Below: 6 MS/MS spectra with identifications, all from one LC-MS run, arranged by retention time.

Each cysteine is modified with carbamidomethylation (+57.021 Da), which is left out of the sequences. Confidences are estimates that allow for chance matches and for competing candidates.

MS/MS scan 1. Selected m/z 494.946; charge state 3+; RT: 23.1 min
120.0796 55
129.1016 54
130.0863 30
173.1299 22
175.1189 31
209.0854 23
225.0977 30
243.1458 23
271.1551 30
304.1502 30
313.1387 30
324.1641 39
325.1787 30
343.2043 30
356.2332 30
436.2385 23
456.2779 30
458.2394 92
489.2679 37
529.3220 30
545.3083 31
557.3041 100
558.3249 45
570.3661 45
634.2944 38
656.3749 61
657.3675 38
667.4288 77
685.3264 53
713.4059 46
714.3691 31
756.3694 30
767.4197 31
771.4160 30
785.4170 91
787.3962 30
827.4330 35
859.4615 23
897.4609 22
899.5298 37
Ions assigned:
y4 458.2394
y5 557.3041
y6 656.3749
y7 785.4170
b2 243.1458
b3 356.2332
b5 570.3661
y1-H2O 129.1016
y1-NH3 130.0863
y7-H2O 767.4197
precursor-NH3^3+ 489.2679
Assignment: NKITLQEVVSHSK - very strong
Modifications: none
Formula: C64H111N19O21
Calculated monoisotopic mass: 1481.8202 Da
Matched intensity: 37%
Precursor neutral mass: 1481.816 Da

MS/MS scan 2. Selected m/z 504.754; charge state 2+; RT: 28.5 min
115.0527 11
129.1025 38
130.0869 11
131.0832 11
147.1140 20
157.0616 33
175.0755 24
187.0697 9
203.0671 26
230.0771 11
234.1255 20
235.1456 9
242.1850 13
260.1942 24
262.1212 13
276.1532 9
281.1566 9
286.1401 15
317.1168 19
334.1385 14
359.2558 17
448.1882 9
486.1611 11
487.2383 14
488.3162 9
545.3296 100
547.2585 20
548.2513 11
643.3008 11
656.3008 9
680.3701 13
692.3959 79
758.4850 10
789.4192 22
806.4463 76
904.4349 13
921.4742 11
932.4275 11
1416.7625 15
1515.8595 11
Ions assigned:
y1 147.1140
y2 260.1942
y4 488.3162
y5 545.3296
y6 692.3959
y7 806.4463
y8 921.4742
b2 203.0671
b3 317.1168
y1-H2O 129.1025
y1-NH3 130.0869
y7-NH3 789.4192
y8-NH3 904.4349
a2 175.0755
internal-DN 230.0771
internal-NF-CO 234.1255
internal-NF 262.1212
internal-GEV 286.1401
internal-NFGE 448.1882
Assignment: SDNFGEVLK - very strong
Modifications: none
Formula: C44H69N11O16
Calculated monoisotopic mass: 1007.4924 Da
Matched intensity: 67%
Precursor neutral mass: 1007.493 Da

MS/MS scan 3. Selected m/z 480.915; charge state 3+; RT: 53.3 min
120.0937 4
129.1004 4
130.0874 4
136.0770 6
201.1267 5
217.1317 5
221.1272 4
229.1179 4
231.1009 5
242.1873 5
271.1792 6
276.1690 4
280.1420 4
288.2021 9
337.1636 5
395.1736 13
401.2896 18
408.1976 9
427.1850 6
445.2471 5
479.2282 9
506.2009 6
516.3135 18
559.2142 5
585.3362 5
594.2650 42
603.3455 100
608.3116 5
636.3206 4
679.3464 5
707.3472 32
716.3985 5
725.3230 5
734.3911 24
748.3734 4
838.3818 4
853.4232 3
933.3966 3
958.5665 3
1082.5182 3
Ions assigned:
y2 288.2021
y3 401.2896
y4 516.3135
y5 603.3455
y6 734.3911
b3 337.1636
b4 408.1976
b5 479.2282
b6 594.2650
b7 707.3472
b8 838.3818
y2-NH3 271.1792
y5-H2O 585.3362
internal-DI 229.1179
internal-HAA 280.1420
Assignment: AQHAADIMSDLLR - very strong
Modifications: none
Formula: C60H101N19O20S
Calculated monoisotopic mass: 1439.7191 Da
Matched intensity: 71%
Precursor neutral mass: 1439.723 Da

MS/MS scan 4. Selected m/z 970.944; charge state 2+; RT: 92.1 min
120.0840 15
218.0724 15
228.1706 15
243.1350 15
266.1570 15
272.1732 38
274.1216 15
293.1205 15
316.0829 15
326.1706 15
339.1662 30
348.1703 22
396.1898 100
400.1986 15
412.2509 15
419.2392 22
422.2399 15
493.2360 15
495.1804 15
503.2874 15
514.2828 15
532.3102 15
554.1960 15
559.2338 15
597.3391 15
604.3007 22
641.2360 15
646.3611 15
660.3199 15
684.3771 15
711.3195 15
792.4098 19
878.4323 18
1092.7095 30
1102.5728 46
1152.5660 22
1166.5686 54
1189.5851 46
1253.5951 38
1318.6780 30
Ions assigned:
y2 272.1732
y3 419.2392
y5 646.3611
y9 1166.5686
y10 1253.5951
b3 339.1662
b4 396.1898
y9-CH4SO 1102.5728
Assignment: [Gln->pyro-Glu]-QVQGYESPEFM[Oxidation]NLFPR - strong
Modifications: cyclisation to pyroglutamate on the N-terminus and oxidation on M11
Formula: C88H125N21O27S
Calculated monoisotopic mass: 1939.8774 Da
Matched intensity: 38%
Precursor neutral mass: 1939.873 Da

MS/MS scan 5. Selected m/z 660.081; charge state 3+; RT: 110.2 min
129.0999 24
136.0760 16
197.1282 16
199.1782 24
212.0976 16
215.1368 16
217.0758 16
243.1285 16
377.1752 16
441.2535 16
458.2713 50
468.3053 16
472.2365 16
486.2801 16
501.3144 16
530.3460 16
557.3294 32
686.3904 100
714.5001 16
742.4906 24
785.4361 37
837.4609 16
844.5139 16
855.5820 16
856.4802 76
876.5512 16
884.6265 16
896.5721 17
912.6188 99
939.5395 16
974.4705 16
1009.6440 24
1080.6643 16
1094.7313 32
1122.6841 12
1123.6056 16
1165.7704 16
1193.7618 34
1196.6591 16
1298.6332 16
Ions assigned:
y4 458.2713
y5 557.3294
y6 686.3904
y7 785.4361
y8 856.4802
b4 530.3460
b6 742.4906
b7 855.5820
b8 912.6188
b9 1009.6440
b11 1193.7618
y4-NH3 441.2535
a2 199.1782
a6 714.5001
a11 1165.7704
internal-VP 197.1282
Assignment: LIFRIVLGPIAVEVPVSR - very strong
Modifications: none
Formula: C94H160N24O22
Calculated monoisotopic mass: 1977.2139 Da
Matched intensity: 59%
Precursor neutral mass: 1977.221 Da

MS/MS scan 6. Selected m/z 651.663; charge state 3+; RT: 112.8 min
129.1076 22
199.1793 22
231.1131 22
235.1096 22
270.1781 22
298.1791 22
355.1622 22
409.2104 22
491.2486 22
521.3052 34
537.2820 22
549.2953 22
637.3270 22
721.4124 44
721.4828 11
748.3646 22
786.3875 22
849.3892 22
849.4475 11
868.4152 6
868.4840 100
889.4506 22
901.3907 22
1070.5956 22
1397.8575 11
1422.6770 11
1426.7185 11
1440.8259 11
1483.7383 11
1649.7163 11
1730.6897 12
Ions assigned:
y4 521.3052
y6 721.4124
y7 868.4840
y9^2+ 549.2953
Assignment: [Acetyl]-MEPLSAANTQFSLNLFK - strong
Modifications: acetylation on the N-terminus
Formula: C88H137N21O27S
Calculated monoisotopic mass: 1951.9713 Da
Matched intensity: 29%
Precursor neutral mass: 1951.967 Da

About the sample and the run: Sample organism: Cyprinus carpio. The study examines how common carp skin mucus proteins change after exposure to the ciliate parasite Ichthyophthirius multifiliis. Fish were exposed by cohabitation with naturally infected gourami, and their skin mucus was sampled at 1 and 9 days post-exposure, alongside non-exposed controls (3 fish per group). Mucus solubilized in urea/thiourea/CHAPS lysis buffer, sonicated; 1D SDS-PAGE, silver staining, in-gel trypsin digestion; nano-LC on a 25 cm PepMap C18 column, TripleTOF 5600+ with IDA library runs and SWATH quantification. Experimental condition: material: skin mucus; treatment: Ichthyophthirius multifiliis exposure by cohabitation; time: 9 days post-exposure; group: exposed 9 days. Digestion enzyme: trypsin. MS/MS acquired on TripleTOF 5600.